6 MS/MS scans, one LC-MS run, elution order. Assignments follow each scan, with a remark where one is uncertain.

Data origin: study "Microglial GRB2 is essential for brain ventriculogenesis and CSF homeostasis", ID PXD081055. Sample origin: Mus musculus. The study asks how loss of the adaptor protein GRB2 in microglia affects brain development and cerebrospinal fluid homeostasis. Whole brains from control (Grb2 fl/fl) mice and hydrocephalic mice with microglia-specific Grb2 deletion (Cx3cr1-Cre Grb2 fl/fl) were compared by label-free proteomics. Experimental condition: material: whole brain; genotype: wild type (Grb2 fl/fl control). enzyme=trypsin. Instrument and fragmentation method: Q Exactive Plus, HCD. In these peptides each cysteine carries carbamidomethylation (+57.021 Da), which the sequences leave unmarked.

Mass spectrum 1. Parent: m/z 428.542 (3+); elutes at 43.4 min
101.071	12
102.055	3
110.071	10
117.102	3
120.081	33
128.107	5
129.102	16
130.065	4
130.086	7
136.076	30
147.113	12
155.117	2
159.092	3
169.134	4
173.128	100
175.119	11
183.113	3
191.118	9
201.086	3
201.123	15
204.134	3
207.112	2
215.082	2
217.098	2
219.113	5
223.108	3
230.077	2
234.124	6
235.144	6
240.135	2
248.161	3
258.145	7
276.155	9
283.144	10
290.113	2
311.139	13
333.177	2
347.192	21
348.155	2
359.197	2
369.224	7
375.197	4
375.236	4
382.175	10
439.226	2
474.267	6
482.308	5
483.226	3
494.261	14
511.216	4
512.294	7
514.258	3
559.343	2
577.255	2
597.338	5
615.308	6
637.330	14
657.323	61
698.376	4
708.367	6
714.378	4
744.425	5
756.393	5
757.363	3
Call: LNDNEWHTVR
Reliability: likely, 80%
Next best: NFGSYVTHETK as its M+1 isotope, long shot, 5%; other, long shot, 15%
Another sequence also explains some of the peaks.
Assigned peaks for the leading candidate:
101.071	12	?
102.055	3	E immonium
110.071	10	H immonium
117.102	3	?
120.081	33	?
128.107	5	?
129.102	16	?
130.065	4	?
130.086	7	?
136.076	30	?
147.113	12	?
155.117	2	?
159.092	3	W immonium
169.134	4	?
173.128	100	?
175.119	11	y1
183.113	3	?
191.118	9	?
201.086	3	?
201.123	15	?
204.134	3	?
207.112	2	?
215.082	2	?
217.098	2	?
219.113	5	?
223.108	3	?
230.077	2	?
234.124	6	?
235.144	6	?
240.135	2	?
248.161	3	?
258.145	7	?
276.155	9	?
283.144	10	?
290.113	2	?
311.139	13	?
333.177	2	?
347.192	21	?
348.155	2	?
359.197	2	?
369.224	7	?
375.197	4	?
375.236	4	y3
382.175	10	?
439.226	2	?
474.267	6	?
482.308	5	?
483.226	3	?
494.261	14	?
511.216	4	?
512.294	7	y4
514.258	3	?
559.343	2	?
577.255	2	y9-NH3++
597.338	5	?
615.308	6	?
637.330	14	?
657.323	61	?
698.376	4	y5
708.367	6	?
714.378	4	?
744.425	5	?
756.393	5	?
757.363	3	?

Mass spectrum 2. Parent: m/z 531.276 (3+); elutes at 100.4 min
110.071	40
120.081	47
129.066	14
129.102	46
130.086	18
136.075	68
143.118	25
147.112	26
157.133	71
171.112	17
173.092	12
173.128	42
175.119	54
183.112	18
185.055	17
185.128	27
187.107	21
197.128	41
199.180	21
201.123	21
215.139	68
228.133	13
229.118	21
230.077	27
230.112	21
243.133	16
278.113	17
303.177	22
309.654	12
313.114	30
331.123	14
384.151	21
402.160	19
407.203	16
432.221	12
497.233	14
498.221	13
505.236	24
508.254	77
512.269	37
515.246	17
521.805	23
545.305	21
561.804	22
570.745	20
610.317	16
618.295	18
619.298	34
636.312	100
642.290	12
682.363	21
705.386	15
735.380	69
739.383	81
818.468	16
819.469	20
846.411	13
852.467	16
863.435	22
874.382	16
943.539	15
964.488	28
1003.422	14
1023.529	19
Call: DNTALLTQVQTTMR
Reliability: near certain, 99%
From protein: Dynactin subunit 2 (Dctn2, Q99KJ8)
Assigned peaks:
110.071	40	?
120.081	47	?
129.066	14	?
129.102	46	?
130.086	18	?
136.075	68	?
143.118	25	?
147.112	26	?
157.133	71	?
171.112	17	?
173.092	12	?
173.128	42	?
175.119	54	y1
183.112	18	?
185.055	17	?
185.128	27	?
187.107	21	?
197.128	41	?
199.180	21	?
201.123	21	?
215.139	68	?
228.133	13	?
229.118	21	?
230.077	27	b2
230.112	21	?
243.133	16	?
278.113	17	?
303.177	22	?
309.654	12	y5-H2O++
313.114	30	b3-H2O
331.123	14	b3
384.151	21	b4-H2O
402.160	19	b4
407.203	16	y3
432.221	12	y7++
497.233	14	b5-H2O
498.221	13	b5-NH3
505.236	24	?
508.254	77	y4
512.269	37	?
515.246	17	b5
521.805	23	?
545.305	21	?
561.804	22	?
570.745	20	?
610.317	16	b6-H2O
618.295	18	y5-H2O
619.298	34	?
636.312	100	y5
642.290	12	?
682.363	21	?
705.386	15	?
735.380	69	y6
739.383	81	?
818.468	16	?
819.469	20	?
846.411	13	y7-NH3
852.467	16	?
863.435	22	y7
874.382	16	?
943.539	15	?
964.488	28	y8
1003.422	14	?
1023.529	19	?

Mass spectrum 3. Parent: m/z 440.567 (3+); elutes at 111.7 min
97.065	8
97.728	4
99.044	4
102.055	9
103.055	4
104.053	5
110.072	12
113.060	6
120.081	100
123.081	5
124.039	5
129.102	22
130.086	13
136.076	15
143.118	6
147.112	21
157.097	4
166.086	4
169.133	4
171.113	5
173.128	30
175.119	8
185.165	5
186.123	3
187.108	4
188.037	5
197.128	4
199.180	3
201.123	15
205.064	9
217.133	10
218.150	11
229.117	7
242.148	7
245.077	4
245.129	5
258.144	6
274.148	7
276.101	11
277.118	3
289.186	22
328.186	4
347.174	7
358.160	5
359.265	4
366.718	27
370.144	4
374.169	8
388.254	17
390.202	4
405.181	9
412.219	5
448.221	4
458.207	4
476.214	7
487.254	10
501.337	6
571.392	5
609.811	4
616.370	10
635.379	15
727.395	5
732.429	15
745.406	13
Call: SLGM(+15.99)AVEDLVAAK
Reliability: near certain, 99%
From protein: Ketimine reductase mu-crystallin (Crym, O54983)
Assigned peaks:
97.065	8	?
97.728	4	?
99.044	4	?
102.055	9	E immonium
103.055	4	?
104.053	5	M immonium
110.072	12	?
113.060	6	?
120.081	100	?
123.081	5	?
124.039	5	?
129.102	22	y1-H2O
130.086	13	y1-NH3
136.076	15	?
143.118	6	?
147.112	21	y1
157.097	4	?
166.086	4	?
169.133	4	?
171.113	5	?
173.128	30	a2
175.119	8	?
185.165	5	?
186.123	3	?
187.108	4	?
188.037	5	?
197.128	4	?
199.180	3	?
201.123	15	b2
205.064	9	?
217.133	10	?
218.150	11	y2
229.117	7	?
242.148	7	internal VAA
245.077	4	?
245.129	5	?
258.144	6	b3
274.148	7	?
276.101	11	internal GM(+15.99)A
277.118	3	?
289.186	22	y3
328.186	4	internal DLV
347.174	7	?
358.160	5	internal EDL
359.265	4	?
366.718	27	?
370.144	4	?
374.169	8	?
388.254	17	y4
390.202	4	?
405.181	9	b4
412.219	5	b5-CH4SO
448.221	4	a5
458.207	4	b5-H2O
476.214	7	b5
487.254	10	?
501.337	6	y5
571.392	5	?
609.811	4	?
616.370	10	y6
635.379	15	?
727.395	5	y7-H2O
732.429	15	?
745.406	13	y7

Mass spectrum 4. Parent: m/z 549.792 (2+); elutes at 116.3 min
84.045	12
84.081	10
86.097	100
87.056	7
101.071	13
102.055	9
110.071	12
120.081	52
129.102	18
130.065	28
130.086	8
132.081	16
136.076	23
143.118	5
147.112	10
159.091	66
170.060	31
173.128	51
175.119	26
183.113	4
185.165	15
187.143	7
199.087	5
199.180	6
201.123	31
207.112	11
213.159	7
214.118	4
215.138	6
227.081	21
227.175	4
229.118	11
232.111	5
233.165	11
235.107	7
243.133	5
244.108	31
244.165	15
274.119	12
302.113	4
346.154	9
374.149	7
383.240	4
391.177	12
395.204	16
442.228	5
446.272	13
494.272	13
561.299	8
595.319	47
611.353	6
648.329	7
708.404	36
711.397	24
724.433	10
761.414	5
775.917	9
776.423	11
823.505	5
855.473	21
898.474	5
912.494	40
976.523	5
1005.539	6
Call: WGFITVGYR
Reliability: near certain, 99%
From protein: BTB/POZ domain-containing protein KCTD16 (Kctd16, Q5DTY9)
Assigned peaks:
84.045	12	?
84.081	10	?
86.097	100	L/I immonium
87.056	7	?
101.071	13	?
102.055	9	?
110.071	12	?
120.081	52	F immonium
129.102	18	?
130.065	28	?
130.086	8	?
132.081	16	?
136.076	23	Y immonium
143.118	5	?
147.112	10	?
159.091	66	W immonium
170.060	31	?
173.128	51	internal TV-CO
175.119	26	y1
183.113	4	internal TV-H2O
185.165	15	?
187.143	7	internal IT-CO
199.087	5	?
199.180	6	?
201.123	31	internal TV
207.112	11	?
213.159	7	?
214.118	4	?
215.138	6	internal IT
227.081	21	?
227.175	4	?
229.118	11	?
232.111	5	?
233.165	11	?
235.107	7	?
243.133	5	?
244.108	31	b2
244.165	15	?
274.119	12	?
302.113	4	?
346.154	9	?
374.149	7	?
383.240	4	?
391.177	12	b3
395.204	16	y3
442.228	5	?
446.272	13	?
494.272	13	y4
561.299	8	?
595.319	47	y5
611.353	6	?
648.329	7	?
708.404	36	y6
711.397	24	?
724.433	10	?
761.414	5	?
775.917	9	?
776.423	11	?
823.505	5	?
855.473	21	y7
898.474	5	?
912.494	40	y8
976.523	5	?
1005.539	6	?
Probably mixed in: VEFLRPSFIDGTIR, 3+, precursor 550.64. Ions: b2 at 229.118 | y4 at 446.272 | y5 at 561.299 | b8 at 976.523 | y9 at 1005.539

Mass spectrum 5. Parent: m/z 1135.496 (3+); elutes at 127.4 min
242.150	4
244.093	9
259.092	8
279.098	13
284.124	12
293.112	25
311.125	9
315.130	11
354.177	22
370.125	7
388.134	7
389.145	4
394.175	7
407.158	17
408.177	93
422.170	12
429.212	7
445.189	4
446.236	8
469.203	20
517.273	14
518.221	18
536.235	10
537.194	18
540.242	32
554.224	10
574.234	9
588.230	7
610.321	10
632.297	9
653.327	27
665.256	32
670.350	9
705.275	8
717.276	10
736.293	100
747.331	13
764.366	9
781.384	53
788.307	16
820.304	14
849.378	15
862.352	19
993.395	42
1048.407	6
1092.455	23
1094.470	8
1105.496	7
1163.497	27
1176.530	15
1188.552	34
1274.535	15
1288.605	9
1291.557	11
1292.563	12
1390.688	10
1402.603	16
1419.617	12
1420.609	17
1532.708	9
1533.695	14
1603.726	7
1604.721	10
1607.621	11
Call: SVEEEMDPMTEEEAPDAGLGVPQQDAIQPEY
Reliability: very likely, 90%
From protein: Calcium/calmodulin-dependent protein kinase type IV (Camk4, P08414)
Assigned peaks:
242.150	4	internal AGL
244.093	9	internal DAG
259.092	8	?
279.098	13	?
284.124	12	internal APD
293.112	25	y2-H2O
311.125	9	y2
315.130	11	internal QDA
354.177	22	internal PQQ
370.125	7	internal EEE-H2O
388.134	7	internal EEE
389.145	4	?
394.175	7	?
407.158	17	?
408.177	93	y3
422.170	12	?
429.212	7	?
445.189	4	b4
446.236	8	?
469.203	20	internal PQQD
517.273	14	?
518.221	18	y4-H2O
536.235	10	y4
537.194	18	?
540.242	32	internal PQQDA
554.224	10	?
574.234	9	b5
588.230	7	internal PMTEE
610.321	10	?
632.297	9	y5-NH3
653.327	27	internal PQQDAI
665.256	32	?
670.350	9	?
705.275	8	b6
717.276	10	internal PMTEEE
736.293	100	?
747.331	13	?
764.366	9	?
781.384	53	?
788.307	16	?
820.304	14	b7
849.378	15	?
862.352	19	?
993.395	42	?
1048.407	6	b9
1092.455	23	?
1094.470	8	?
1105.496	7	?
1163.497	27	?
1176.530	15	?
1188.552	34	y10
1274.535	15	?
1288.605	9	?
1291.557	11	?
1292.563	12	?
1390.688	10	?
1402.603	16	?
1419.617	12	?
1420.609	17	?
1532.708	9	?
1533.695	14	?
1603.726	7	?
1604.721	10	?
1607.621	11	b14

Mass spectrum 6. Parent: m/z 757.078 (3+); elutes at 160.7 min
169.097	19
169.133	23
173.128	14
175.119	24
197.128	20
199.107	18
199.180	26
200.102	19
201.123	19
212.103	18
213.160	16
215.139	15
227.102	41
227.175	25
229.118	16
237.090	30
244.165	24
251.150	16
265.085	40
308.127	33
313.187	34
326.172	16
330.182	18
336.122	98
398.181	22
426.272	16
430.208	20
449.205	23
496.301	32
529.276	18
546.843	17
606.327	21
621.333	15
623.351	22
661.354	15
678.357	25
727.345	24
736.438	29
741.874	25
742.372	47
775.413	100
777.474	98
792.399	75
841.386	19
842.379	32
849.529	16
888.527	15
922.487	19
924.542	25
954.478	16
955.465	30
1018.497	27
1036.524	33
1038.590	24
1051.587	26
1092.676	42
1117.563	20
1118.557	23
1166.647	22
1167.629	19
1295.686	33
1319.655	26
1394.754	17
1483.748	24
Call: QPVGVAAIITPWNFPSAMITR
Reliability: very likely, 90%
From protein: Succinate-semialdehyde dehydrogenase, mitochondrial (Aldh5a1, Q8BWF0)
Assigned peaks:
169.097	19	?
169.133	23	?
173.128	14	?
175.119	24	y1
197.128	20	?
199.107	18	?
199.180	26	?
200.102	19	?
201.123	19	?
212.103	18	?
213.160	16	?
215.139	15	?
227.102	41	?
227.175	25	?
229.118	16	?
237.090	30	?
244.165	24	?
251.150	16	?
265.085	40	?
308.127	33	?
313.187	34	?
326.172	16	?
330.182	18	?
336.122	98	?
398.181	22	?
426.272	16	?
430.208	20	?
449.205	23	?
496.301	32	?
529.276	18	?
546.843	17	?
606.327	21	b7-NH3
621.333	15	?
623.351	22	b7
661.354	15	?
678.357	25	y6
727.345	24	?
736.438	29	b8
741.874	25	?
742.372	47	?
775.413	100	y7
777.474	98	?
792.399	75	?
841.386	19	?
842.379	32	?
849.529	16	?
888.527	15	?
922.487	19	y8
924.542	25	?
954.478	16	?
955.465	30	?
1018.497	27	?
1036.524	33	y9
1038.590	24	?
1051.587	26	?
1092.676	42	?
1117.563	20	?
1118.557	23	?
1166.647	22	?
1167.629	19	?
1295.686	33	?
1319.655	26	y11
1394.754	17	?
1483.748	24	?